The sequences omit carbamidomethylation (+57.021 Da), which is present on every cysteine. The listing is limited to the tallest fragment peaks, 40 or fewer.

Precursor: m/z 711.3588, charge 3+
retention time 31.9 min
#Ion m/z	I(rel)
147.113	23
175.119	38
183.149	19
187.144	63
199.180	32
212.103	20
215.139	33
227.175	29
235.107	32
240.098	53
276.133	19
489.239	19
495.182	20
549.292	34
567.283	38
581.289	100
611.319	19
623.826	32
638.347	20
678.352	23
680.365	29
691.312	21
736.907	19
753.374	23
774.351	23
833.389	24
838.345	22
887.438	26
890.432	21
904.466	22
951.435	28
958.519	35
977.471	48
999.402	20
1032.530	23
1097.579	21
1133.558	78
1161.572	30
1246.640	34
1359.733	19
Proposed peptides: {"EQDGTEILIGVSHDGVATYK": 0.90}
Formula: C92H146N24O34
Explained intensity: 37%
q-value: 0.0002
Order not shown by the fragments: E1-E6, G10-V11, G15-Y19
Annotation: 147.113: y1, 240.098: b2-H2O, 489.239: y9(2+), 567.283: y11(2+), 623.826: y12(2+), 638.347: y6, 680.365: y13(2+), 736.907: y14(2+), 753.374: y7, 890.432: y8, 977.471: y9, 1133.558: y11, 1246.640: y12, 1359.733: y13
Another precursor seems to contribute: DFPLLM[+15.9949]SHYER, 2+, precursor 712.33. Ions: 175.119: y1, 691.312: y5, 838.345: y6, 951.435: y7, 1161.572: y9

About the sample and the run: The sample was prepared from Pocillopora acuta. Experimental condition: material: whole larvae (pool of 10); time: stage 4 settler. The peptides come from proteins digested with trypsin. For these measurements the instrument was Q Exactive HF and fragmentation was done by HCD.